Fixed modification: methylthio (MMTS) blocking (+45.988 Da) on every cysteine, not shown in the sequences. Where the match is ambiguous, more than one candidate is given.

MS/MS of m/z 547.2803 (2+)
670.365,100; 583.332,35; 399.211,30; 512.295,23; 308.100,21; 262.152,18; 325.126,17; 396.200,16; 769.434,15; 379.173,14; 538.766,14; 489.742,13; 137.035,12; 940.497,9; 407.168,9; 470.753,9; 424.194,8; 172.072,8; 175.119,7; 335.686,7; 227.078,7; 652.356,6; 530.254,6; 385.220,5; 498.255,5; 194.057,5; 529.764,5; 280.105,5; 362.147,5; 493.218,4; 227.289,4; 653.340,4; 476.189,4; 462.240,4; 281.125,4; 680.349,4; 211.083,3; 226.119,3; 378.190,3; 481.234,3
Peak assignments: y6 (670.365), y5 (583.332), y3 (399.211), y4 (512.295), b3-NH3 (308.100), y2 (262.152), b3 (325.126), a4 (396.200), y7 (769.434), p-NH3^2 (538.766), y9 (940.497), b4-NH3 (407.168), y9^2 (470.753), b4 (424.194), int(GN) (172.072), y1 (175.119), y6^2 (335.686), y6-H2O (652.356), y7^2 (385.220), b5-H2O (493.218), y6-NH3 (653.340), y9-NH3^2 (462.240), b2 (211.083)
Proposed peptide: H[Oxidation]GNVSALHSR (probable)
Molecular formula: C44H72N18O15
Share of listed intensity explained: 79%
Bond coverage: 9 of 9
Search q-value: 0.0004
Order not shown by the fragments: none

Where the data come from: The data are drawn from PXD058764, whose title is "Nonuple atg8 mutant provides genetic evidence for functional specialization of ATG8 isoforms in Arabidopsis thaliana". The sample analysed here came from Arabidopsis thaliana. Experimental condition: strain: Col-0; material: seedlings, 7-day-old; extract: streptavidin pull-down of biotinylated proteins, on-bead trypsin digest. The protease used was trypsin. MS/MS on Orbitrap Exploris 480, fragmentation by HCD.